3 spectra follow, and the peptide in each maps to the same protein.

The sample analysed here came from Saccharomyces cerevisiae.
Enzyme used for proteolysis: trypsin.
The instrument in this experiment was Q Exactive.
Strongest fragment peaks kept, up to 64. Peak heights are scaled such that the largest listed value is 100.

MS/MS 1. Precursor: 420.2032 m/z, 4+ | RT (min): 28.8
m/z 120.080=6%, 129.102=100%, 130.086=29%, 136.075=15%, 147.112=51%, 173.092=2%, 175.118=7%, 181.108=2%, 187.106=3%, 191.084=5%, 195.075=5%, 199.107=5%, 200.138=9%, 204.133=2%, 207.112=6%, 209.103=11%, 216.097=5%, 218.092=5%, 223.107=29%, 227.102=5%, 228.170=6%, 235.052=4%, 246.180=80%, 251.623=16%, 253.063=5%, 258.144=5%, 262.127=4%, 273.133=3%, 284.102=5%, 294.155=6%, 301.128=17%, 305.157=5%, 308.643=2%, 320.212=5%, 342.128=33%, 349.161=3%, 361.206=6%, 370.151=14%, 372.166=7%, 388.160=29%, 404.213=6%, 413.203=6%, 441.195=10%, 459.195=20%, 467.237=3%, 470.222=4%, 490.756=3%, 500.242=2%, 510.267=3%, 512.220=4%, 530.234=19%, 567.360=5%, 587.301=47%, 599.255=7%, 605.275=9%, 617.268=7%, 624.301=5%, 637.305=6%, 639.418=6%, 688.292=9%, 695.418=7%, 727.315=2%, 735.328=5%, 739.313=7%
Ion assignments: 129.102 -> y1-H2O; 246.180 -> y2; 147.112 -> y1; 587.301 -> y5; 342.128 -> int. PED; 223.107 -> a2; 130.086 -> y1-NH3; 388.160 -> b3; 459.195 -> b4; 530.234 -> b5; 301.128 -> int. YH; 136.075 -> immonium Y; 370.151 -> b3-H2O; 209.103 -> int. HA; 441.195 -> int. PEDV; 200.138 -> int. AK; 599.255 -> b6-H2O; 617.268 -> b6; 372.166 -> int. YHA; 228.170 -> y2-H2O; 361.206 -> y3; 637.305 -> y12-NH3(2+); 294.155 -> y5(2+); 216.097 -> int. SQ; 227.102 -> int. PE; 199.107 -> int. PE-CO; 470.222 -> int. KPED; 512.220 -> b5-H2O; 467.237 -> y8(2+); 273.133 -> int. YH-CO; 181.108 -> y3(2+); 727.315 -> b7-H2O
Peptide call: SYHAASQM(ox)AKPEDVK
Probability: 0.99

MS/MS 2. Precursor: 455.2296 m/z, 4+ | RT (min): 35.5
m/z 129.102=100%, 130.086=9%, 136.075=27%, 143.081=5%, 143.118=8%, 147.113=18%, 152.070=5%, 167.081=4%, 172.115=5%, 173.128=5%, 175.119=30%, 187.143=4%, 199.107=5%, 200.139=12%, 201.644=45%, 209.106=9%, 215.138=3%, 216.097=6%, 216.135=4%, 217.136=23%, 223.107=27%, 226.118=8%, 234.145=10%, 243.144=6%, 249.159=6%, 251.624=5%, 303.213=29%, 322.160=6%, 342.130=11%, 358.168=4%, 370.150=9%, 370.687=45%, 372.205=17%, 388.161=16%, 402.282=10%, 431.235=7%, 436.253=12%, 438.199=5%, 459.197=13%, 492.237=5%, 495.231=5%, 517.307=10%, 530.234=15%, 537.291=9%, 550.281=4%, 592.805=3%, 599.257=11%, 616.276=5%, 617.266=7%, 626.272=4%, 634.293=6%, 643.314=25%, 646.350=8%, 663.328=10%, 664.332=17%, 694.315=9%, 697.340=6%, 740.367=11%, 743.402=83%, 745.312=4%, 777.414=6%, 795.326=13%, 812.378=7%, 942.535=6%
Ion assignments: 743.402 -> y6; 201.644 -> y3(2+); 175.119 -> y1; 303.213 -> y2; 136.075 -> immonium Y; 223.107 -> a2; 372.205 -> y6(2+); 388.161 -> b3; 530.234 -> b5; 459.197 -> b4; 200.139 -> int. AK; 436.253 -> y7(2+); 342.130 -> int. PED; 599.257 -> b6-H2O; 402.282 -> y3; 517.307 -> y4; 370.150 -> b3-H2O; 537.291 -> y9(2+); 646.350 -> y5; 617.266 -> b6; 216.097 -> int. SQ; 942.535 -> y8; 143.081 -> int. AA; 358.168 -> int. AASQ; 592.805 -> y10-NH3(2+)
Peptide call: SYHAASQMAKPEDVKR
Probability: 0.99

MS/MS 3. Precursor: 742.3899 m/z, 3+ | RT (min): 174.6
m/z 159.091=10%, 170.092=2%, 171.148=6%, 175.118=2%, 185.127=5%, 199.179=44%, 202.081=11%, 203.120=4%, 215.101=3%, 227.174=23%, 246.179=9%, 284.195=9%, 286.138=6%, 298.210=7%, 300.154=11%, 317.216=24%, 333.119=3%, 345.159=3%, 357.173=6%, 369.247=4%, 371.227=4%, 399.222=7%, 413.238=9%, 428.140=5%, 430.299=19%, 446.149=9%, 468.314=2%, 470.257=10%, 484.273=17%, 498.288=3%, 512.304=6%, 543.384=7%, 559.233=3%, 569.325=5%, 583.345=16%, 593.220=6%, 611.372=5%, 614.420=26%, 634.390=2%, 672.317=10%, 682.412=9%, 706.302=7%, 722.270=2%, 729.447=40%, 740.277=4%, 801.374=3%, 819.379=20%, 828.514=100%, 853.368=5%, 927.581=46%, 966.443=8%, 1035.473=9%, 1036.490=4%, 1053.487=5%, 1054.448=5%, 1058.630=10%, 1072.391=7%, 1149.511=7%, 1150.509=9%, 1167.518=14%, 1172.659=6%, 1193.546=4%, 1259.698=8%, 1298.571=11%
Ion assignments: 828.514 -> y8; 927.581 -> y9; 199.179 -> a2; 729.447 -> y7; 614.420 -> y6; 317.216 -> y3; 227.174 -> b2; 819.379 -> b8; 430.299 -> y4; 1167.518 -> b11; 300.154 -> int. DAL; 202.081 -> int. SN; 1298.571 -> b12; 672.317 -> b7; 1058.630 -> y10; 470.257 -> b5; 1035.473 -> b10-H2O; 246.179 -> y2; 413.238 -> int. DALL; 1150.509 -> b11-NH3; 284.195 -> b3; 966.443 -> b9; 1259.698 -> y12; 298.210 -> int. ALL; 399.222 -> int. VDAL; 543.384 -> y5; 1149.511 -> b11-H2O; 286.138 -> int. VDA; 1172.659 -> y11; 357.173 -> int. IGAD; 185.127 -> int. AL; 1053.487 -> b10; 369.247 -> int. ALLA; 345.159 -> int. NMV; 333.119 -> int. SNM; 801.374 -> b8-H2O; 215.101 -> int. VD
Peptide call: IIGADSDFFSNMVVDALLAVK
Probability: 0.99

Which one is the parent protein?
T-complex protein 1 subunit alpha (TCP1, P12612).

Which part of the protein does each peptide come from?
IIGADSDFFSNMVVDALLAVK (168-188), SYHAASQMAKPEDVK (479-493), SYHAASQMAKPEDVKR (479-494).

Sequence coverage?
7% (37 of 559 residues).